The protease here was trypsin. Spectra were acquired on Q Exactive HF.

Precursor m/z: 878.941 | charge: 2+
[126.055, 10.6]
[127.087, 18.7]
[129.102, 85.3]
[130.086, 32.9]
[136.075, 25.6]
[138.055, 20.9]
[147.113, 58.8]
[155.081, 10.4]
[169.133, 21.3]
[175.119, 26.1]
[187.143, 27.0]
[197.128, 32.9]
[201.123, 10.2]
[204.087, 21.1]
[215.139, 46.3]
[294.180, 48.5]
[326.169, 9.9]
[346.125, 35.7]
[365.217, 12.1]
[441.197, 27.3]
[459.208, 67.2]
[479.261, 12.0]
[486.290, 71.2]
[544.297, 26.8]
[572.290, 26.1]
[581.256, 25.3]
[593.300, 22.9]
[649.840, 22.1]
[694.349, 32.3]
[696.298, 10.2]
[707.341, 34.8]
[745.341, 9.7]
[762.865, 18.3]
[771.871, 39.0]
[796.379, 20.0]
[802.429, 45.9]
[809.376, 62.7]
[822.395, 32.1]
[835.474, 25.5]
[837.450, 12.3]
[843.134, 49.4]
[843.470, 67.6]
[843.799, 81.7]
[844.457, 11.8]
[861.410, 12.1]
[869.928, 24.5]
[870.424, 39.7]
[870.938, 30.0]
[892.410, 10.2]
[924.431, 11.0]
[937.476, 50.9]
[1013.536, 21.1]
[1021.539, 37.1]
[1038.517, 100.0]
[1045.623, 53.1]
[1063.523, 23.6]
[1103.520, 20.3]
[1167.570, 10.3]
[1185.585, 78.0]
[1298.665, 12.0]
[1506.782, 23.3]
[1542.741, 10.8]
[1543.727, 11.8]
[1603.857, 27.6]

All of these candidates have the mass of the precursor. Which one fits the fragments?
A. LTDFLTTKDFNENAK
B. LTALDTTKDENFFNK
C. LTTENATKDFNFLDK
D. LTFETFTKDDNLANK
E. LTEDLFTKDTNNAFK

LTEDLFTKDTNNAFK, listed as E.

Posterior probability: 99%
Peaks accounted for: y9 (1038.517), y1-H2O (129.102), y10 (1185.585), b4 (459.208), y7 (809.376), y1 (147.113), y8 (937.476), y2 (294.180), b2 (215.139), precursor-NH3^2 (870.424), y13^2 (771.871), internal TED (346.125), y1-NH3 (130.086), b2-H2O (197.128), y6 (694.349), y14^2 (822.395), b4-H2O (441.197), a2 (187.143), a5 (544.297), b5 (572.290), precursor-H2O^2 (869.928), b9 (1063.523), y5 (593.300), y11^2 (649.840), y13-H2O^2 (762.865), y3 (365.217), y4 (479.261), y11 (1298.665), y13 (1542.741), y10-H2O (1167.570), b3-H2O (326.169)